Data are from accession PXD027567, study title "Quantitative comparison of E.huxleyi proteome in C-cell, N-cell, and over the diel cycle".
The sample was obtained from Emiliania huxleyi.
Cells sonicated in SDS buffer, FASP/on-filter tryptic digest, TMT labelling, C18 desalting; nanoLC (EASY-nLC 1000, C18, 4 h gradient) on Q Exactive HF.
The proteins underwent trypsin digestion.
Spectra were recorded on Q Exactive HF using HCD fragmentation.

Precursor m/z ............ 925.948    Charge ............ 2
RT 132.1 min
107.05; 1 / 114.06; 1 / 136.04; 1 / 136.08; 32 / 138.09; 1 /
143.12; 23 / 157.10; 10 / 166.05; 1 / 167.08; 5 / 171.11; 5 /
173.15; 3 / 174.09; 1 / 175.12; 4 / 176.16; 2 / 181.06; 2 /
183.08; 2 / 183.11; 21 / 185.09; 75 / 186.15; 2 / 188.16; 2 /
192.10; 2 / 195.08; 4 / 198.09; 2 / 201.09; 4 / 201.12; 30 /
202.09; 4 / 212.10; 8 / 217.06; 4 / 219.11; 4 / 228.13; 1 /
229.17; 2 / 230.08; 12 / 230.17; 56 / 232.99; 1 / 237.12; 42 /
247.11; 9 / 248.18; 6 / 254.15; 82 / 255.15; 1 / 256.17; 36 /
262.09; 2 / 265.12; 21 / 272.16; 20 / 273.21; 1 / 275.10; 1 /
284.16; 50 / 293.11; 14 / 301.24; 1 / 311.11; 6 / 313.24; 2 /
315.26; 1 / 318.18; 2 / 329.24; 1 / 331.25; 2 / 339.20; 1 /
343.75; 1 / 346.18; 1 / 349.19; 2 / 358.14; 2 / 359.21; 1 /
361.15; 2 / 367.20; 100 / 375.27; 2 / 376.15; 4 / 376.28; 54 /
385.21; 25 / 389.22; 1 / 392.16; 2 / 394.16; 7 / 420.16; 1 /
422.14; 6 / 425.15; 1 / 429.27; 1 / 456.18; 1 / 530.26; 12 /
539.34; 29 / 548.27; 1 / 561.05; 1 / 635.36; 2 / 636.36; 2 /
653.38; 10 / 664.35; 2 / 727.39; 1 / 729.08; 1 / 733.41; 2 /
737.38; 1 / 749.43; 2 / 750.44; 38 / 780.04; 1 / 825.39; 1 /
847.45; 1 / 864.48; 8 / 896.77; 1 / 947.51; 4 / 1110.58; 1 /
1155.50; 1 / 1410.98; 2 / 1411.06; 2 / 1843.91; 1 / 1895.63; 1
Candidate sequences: {"(ac)-AAVTYEYM(ox)NPNYK(tmt)": "99%"}
Calculated mass: 1849.8759 Da
Explained intensity: 87%
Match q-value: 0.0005
Precursor neutral mass: 1849.881 Da
Residues whose order the peaks leave open: E6-M8
Ion assignments: b1 = 114.06 | immonium Y = 136.08 | internal AV-CO = 143.12 | a2 = 157.10 | b2-H2O = 167.08 | internal AV = 171.11 | internal VT-H2O = 183.11 | b2 = 185.09 | internal VT = 201.12 | internal NP = 212.10 | whole tag = 230.17 | internal TY-CO = 237.12 | internal TY-H2O = 247.11 | internal AVT-H2O = 254.15 | a3 = 256.17 | internal M(ox)N = 262.09 | internal TY = 265.12 | internal AVT = 272.16 | internal YE-H2O = 275.10 | b3 = 284.16 | internal YE = 293.11 | internal YM(ox) = 311.11 | b4-H2O = 367.20 | internal TYE-H2O = 376.15 | y1 = 376.28 | b4 = 385.21 | internal TYE = 394.16 | internal YM(ox)N = 425.15 | internal YEY = 456.18 | b5-H2O = 530.26 | y2 = 539.34 | b5 = 548.27 | y3-NH3 = 636.36 | y3 = 653.38 | y4-NH3 = 733.41 | y4 = 750.44 | y11-NH3++ = 825.39 | y5-NH3 = 847.45 | y5 = 864.48 | y6-CH4SO = 947.51 | y7-CH4SO = 1110.58